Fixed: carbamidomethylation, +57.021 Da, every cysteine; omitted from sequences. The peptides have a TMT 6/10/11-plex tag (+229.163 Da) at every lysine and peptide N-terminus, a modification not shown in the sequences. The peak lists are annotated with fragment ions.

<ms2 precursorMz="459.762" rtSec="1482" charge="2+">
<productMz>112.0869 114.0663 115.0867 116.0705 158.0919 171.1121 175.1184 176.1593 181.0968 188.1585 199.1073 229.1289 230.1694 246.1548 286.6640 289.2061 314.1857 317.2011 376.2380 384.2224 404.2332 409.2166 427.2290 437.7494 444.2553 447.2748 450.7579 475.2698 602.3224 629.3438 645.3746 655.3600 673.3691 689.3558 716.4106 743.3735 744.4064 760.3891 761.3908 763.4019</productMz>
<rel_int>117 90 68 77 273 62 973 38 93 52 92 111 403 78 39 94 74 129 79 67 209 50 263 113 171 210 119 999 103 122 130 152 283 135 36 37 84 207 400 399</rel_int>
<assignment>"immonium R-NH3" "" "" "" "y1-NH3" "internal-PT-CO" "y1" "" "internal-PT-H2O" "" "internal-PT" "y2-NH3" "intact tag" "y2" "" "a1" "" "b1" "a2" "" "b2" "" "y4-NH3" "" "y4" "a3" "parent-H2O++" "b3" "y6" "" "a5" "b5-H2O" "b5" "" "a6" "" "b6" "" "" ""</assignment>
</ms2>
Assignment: SSAPTAR, strong, 95%
Formula: C35[13C]4H68N11[15N]O13; Monoisotopic mass: 917.5133 Da; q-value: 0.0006; Neutral mass: 917.509 Da

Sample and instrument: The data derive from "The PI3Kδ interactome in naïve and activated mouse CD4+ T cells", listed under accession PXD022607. Species of origin: Mus musculus. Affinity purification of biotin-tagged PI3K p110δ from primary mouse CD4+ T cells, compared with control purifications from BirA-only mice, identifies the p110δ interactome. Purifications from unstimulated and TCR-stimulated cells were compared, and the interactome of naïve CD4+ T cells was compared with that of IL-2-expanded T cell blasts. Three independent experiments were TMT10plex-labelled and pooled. Sample details: material: CD4+ T cell blasts; extract: streptavidin affinity purification; mixed: p110δ-AviTag vs control pull-down, unstimulated vs TCR-stimulated. The protein sample was treated with trypsin for digestion. Instrument: Q Exactive Plus (fragmentation by HCD).